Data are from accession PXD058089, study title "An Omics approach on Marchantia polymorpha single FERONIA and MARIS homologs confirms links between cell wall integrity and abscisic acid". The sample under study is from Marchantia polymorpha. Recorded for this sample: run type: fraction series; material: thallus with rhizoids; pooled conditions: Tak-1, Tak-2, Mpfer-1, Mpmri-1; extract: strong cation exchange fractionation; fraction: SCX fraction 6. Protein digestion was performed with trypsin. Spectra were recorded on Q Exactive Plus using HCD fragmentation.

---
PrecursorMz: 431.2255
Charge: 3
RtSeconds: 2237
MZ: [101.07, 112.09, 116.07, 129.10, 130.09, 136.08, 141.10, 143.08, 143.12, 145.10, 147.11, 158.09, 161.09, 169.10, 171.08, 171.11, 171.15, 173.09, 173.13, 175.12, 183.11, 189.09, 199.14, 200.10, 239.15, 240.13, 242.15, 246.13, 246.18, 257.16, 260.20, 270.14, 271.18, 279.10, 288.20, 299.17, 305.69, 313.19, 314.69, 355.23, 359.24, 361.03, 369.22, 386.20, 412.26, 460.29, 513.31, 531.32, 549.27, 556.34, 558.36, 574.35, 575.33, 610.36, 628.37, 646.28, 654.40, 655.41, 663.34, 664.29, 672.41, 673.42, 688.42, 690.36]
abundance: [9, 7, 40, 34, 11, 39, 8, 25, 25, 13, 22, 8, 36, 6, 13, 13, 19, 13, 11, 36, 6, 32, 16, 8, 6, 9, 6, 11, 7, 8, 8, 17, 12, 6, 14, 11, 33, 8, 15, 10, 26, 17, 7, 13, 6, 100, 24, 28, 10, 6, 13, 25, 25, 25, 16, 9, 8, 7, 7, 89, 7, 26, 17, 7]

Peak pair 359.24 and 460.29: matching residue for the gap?
Delta = 101.05; match: threonine (T) (residue mass 101.05).

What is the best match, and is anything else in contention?
1. KQEYDPATAIR: 0.99

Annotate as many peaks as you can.
460.29: y4, 664.29: b5, 136.08: immonium Y, 175.12: y1, 305.69: y6-18^2+, 531.32: y5, 359.24: y3, 610.36: y6-18, 513.31: y5-18, 270.14: PAT internal, 628.37: y6, 314.69: y6^2+, 288.20: y2, 173.09: AT internal, 386.20: b3, 145.10: AT-28 internal, 271.18: y2-17, 549.27: b4, 240.13: b2-17, 646.28: b5-18, 101.07: immonium Q, 141.10: PA-28 internal, 257.16: b2, 158.09: y1-17, 112.09: immonium R-17, 169.10: PA internal, 239.15: b2-18, 279.10: YD internal

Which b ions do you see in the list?
b2, b3, b4 and b5.

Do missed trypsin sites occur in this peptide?
Cleavage did not occur after K1; the total is 1.

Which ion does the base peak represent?
Ion y4 is the peak at m/z 460.29: the last 4 residues (TAIR), charge 1+.